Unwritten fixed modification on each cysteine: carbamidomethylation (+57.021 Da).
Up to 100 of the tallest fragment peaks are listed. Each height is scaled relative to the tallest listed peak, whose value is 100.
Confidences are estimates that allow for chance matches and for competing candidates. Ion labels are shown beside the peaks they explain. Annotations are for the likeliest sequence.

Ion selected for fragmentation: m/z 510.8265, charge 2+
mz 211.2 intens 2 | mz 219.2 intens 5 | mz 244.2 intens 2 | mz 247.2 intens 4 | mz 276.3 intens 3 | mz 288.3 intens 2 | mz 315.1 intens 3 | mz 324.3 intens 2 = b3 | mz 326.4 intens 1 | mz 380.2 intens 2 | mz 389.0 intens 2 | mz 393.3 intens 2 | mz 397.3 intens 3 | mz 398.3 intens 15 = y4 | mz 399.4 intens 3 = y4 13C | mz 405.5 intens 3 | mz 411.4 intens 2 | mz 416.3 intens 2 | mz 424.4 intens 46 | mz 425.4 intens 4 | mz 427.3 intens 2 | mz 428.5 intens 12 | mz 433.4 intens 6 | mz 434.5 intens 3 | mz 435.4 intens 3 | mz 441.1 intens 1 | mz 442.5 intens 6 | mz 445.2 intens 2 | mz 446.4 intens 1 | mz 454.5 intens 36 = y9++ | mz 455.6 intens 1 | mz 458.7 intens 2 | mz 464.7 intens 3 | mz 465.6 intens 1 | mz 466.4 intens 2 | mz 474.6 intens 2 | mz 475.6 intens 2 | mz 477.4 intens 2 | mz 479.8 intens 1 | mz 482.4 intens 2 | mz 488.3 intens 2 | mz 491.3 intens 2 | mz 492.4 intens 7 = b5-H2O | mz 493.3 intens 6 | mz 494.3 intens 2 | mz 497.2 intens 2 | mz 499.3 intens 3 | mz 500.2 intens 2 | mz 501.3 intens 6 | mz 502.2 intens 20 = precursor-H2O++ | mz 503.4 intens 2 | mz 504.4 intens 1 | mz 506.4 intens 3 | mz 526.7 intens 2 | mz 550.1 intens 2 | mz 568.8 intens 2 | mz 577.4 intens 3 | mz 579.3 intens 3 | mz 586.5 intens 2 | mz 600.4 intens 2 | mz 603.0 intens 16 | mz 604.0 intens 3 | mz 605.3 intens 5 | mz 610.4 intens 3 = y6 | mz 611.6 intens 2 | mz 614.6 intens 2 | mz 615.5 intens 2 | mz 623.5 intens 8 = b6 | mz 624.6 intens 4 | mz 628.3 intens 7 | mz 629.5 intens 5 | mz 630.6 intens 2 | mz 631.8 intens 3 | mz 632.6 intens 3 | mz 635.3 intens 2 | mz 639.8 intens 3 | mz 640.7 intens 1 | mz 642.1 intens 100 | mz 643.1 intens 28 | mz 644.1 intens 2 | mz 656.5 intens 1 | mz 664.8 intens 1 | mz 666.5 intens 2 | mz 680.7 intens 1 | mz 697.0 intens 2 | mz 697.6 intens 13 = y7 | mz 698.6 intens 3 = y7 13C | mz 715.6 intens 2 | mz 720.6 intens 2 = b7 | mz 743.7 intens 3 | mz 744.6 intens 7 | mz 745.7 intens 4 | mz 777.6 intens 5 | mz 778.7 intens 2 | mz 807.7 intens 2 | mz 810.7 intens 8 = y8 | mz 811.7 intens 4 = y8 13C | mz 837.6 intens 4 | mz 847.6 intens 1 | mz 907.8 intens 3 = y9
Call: IPISVLPPGK, probable
Modified residues: none; Monoisotopic mass: 1019.6379 Da; Precursor mass error: +0.5 ppm; Share of listed intensity explained: 24%; Cleavages seen: 6 of 9; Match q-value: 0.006; Measured neutral mass: 1019.638 Da

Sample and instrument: Source organism: Selaginella moellendorffii. Conditions of this sample: run type: fraction series; material: green tissue; extract: native protein extract, size exclusion chromatography; fraction: SEC fraction 30. Proteins were digested with trypsin. MS/MS acquired on Orbitrap Fusion Lumos. Fragment tolerance: 0.5 m/z.